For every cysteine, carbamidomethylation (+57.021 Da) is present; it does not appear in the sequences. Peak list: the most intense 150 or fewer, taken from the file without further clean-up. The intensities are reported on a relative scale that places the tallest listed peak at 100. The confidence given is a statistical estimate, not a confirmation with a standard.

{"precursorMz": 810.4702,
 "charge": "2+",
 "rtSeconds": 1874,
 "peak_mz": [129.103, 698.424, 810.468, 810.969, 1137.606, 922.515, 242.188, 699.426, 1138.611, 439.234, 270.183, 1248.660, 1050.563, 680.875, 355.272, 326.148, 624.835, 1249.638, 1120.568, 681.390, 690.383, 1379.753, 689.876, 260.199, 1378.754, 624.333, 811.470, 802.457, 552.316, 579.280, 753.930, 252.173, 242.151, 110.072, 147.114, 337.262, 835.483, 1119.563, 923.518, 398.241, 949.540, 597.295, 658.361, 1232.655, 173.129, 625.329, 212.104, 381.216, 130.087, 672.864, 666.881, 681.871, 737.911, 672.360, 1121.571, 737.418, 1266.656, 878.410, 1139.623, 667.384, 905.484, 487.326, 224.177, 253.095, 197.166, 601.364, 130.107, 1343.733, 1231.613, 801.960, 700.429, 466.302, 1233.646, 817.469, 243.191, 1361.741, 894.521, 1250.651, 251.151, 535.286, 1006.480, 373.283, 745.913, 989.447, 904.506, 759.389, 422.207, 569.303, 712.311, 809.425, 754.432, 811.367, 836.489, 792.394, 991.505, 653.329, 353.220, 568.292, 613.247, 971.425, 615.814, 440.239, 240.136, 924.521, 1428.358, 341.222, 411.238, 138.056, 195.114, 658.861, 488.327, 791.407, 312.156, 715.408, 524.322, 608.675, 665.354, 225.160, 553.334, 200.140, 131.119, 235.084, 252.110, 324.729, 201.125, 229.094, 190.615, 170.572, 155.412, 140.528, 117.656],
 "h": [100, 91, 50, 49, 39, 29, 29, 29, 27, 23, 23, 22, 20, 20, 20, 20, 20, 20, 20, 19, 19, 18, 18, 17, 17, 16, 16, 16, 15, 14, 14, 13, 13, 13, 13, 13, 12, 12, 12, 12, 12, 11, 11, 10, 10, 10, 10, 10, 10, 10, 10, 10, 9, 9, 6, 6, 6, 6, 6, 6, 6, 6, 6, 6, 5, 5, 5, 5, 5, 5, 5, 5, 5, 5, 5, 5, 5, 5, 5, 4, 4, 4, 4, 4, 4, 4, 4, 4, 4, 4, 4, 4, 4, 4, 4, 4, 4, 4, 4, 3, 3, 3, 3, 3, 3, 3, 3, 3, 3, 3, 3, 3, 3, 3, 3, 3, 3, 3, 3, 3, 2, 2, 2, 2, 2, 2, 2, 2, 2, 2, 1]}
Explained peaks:
- 147.114: y1 +K
- 260.199: y2 +L
- 373.283: y3 +L
- 487.326: y4 +N
- 601.364: y5 +N
- 698.424: y6 +P
- 835.483: y7 +H
- 1050.563: y9 +TN
- 1137.606: y10 +S
- 569.303: y10++
- 1378.754: y12 +LQ
- 689.876: y12++
- 753.930: y13++ +K
- 242.188: b2 +IK
- 355.272: b3 +L
- 922.515: b8
- 624.333: b11++ +PNN
- 680.875: b12++ +L
- 737.418: b13++ +L
- 129.103: y1-H2O
- 130.087: y1-NH3
- 681.390: y6-NH3
- 1120.568: y10-NH3
- 224.177: b2-H2O
- 225.160: b2-NH3
- 337.262: b3-H2O
- 466.302: b4-NH3
- 553.334: b5-NH3
- 904.506: b8-H2O
- 905.484: b8-NH3
- 615.814: b11-NH3++
- 672.360: b12-NH3++
- 894.521: a8
- 801.960: parent-NH3++
- 810.468: parent++
- 212.104: internal-PN
- 229.094: internal-NN
- 242.151: internal-LQ
- 252.110: internal-NH
- 326.148: internal-PNN
- 341.222: internal-NLL
- 439.234: internal-PNNL
- 552.316: internal-PNNLL
- 110.072: immonium H
- 130.107: y1-H2O M+1
- 243.191: b2 M+1
- 440.239: internal-PNNL M+1
- 488.327: y4 M+1
- 624.835: b11++ M+1
- 672.864: b12-NH3++ M+1
- 690.383: y12++ M+1
- 699.426: y6 M+1
- 700.429: y6 M+2
- 754.432: y13++ M+1
- 810.969: parent++ M+1
- 811.470: parent++ M+2
- 836.489: y7 M+1
- 923.518: b8 M+1
- 924.521: b8 M+2
- 1121.571: y10-NH3 M+1
- 1138.611: y10 M+1
- 1139.623: y10 M+2
- 1379.753: y12 M+1
Leading candidate: IKLQSTNHPNNLLK
Match probability: 99%
Other contenders: n/a
Modifications: none; Elemental formula: C71H122N22O21; Theoretical neutral mass: 1618.9155 Da; Explained intensity: 70%; Protein: Zinc finger and BTB domain-containing protein 39 (ZBTB39, O15060); Protein positions: 5-18; Protein's organism: Homo sapiens; Order taken from the database: T6-N7

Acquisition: The sample was prepared from Homo sapiens. The enzyme used for digestion was trypsin. The fragments were produced by HCD.